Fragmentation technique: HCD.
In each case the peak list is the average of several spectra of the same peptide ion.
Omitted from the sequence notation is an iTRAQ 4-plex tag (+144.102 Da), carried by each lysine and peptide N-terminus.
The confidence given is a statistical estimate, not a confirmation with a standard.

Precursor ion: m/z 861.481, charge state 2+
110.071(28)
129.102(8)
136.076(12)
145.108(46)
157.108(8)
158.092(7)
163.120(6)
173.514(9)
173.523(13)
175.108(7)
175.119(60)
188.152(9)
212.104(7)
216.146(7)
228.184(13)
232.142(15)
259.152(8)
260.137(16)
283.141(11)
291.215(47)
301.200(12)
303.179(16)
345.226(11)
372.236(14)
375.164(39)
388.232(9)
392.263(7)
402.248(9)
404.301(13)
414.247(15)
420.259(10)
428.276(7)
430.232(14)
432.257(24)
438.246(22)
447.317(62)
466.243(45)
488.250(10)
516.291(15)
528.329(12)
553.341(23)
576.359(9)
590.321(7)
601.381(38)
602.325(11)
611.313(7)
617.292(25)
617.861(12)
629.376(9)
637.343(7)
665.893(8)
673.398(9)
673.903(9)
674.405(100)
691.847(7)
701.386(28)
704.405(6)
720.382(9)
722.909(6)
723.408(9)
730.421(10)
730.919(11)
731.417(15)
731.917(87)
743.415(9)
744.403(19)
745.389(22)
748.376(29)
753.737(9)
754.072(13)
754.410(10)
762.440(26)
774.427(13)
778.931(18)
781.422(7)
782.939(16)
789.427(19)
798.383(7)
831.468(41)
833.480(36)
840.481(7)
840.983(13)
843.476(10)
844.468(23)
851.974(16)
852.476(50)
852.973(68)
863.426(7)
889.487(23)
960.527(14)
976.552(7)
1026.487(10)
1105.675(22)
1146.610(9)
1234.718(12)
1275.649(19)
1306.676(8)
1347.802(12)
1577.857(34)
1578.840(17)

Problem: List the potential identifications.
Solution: DDLEKAWEKR
Chance of being right: 0.99
Competing matches: n/a

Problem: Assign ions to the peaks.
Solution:
- 674.405: y8(2+)
- 731.917: y9(2+)
- 852.973: prec-17(2+)
- 447.317: y2
- 175.119: y1
- 852.476: prec-18(2+)
- 145.108: cleaved tag
- 375.164: b2
- 833.480: y5
- 762.440: y4
- 617.292: b4
- 889.487: b5
- 553.341: y6(2+)
- 1105.675: y6
- 1275.649: b8
- 260.137: b1
- 232.142: a1
- 960.527: b6
- 774.427: b9(2+)
- 1234.718: y7
- 1347.802: y8
- 617.861: y7(2+)
- 488.250: b3
- 576.359: y3
- 402.248: internal EK
- 723.408: y9-17(2+)
- 1146.610: b7
- 665.893: y8-17(2+)
- 157.108: y1-18
- 158.092: y1-17
- 722.909: y9-18(2+)

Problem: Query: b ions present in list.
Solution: b1, b2, b3, b4, b5, b6, b7, b8 and b9.

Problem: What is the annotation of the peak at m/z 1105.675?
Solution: The peak at m/z 1105.675 comes from y6, that is, the last 6 residues (KAWEKR), charge 1+.

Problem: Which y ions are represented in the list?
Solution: y1, y2, y3, y4, y5, y6, y7, y8 and y9.